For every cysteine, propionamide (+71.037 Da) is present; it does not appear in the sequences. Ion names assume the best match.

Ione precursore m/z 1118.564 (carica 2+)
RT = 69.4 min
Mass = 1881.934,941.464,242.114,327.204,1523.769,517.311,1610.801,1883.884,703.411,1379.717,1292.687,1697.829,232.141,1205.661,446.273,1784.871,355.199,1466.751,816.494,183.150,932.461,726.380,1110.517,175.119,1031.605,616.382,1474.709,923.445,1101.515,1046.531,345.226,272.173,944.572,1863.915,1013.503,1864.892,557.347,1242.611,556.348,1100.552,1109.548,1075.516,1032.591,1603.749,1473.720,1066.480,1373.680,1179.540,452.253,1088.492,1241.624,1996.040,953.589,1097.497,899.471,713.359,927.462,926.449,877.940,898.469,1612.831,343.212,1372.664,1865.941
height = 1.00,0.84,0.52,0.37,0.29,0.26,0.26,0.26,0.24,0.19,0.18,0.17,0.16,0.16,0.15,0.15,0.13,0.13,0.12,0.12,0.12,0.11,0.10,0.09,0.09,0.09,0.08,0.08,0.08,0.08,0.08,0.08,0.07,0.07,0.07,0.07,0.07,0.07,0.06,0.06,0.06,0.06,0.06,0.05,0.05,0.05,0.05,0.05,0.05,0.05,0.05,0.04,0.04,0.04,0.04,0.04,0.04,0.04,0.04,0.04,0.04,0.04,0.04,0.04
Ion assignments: 175.119 is y1; 232.141 is y2; 242.114 is b3; 327.204 is a4; 345.226 is y3; 355.199 is b4; 446.273 is y4; 452.253 is b5; 517.311 is y5; 616.382 is y6; 703.411 is y7; 816.494 is y8; 932.461 is y20-H2O++; 941.464 is y20++; 1046.531 is y22++; 1109.548 is parent-H2O++; 1205.661 is y12; 1292.687 is y13; 1379.717 is y14; 1466.751 is y15; 1523.769 is y16; 1610.801 is y17; 1697.829 is y18; 1784.871 is y19; 1863.915 is y20-H2O; 1864.892 is y20-NH3; 1881.934 is y20
Proposed peptides:
1. SGPLPSSSGSSSSSSQLSVATLGR (confidence 99%)
PTMs: none
Share of listed intensity explained: 71%
Backbone bonds with an ion: 19 of 23
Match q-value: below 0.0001
Taxon: Homo sapiens
Precursor neutral mass: 2235.113 Da
Order not fixed by the main ion series: S1-G2, S13-Q16

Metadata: Source species: Homo sapiens. The protein sample was treated with trypsin for digestion. Instrument and fragmentation method: Q Exactive HF, HCD.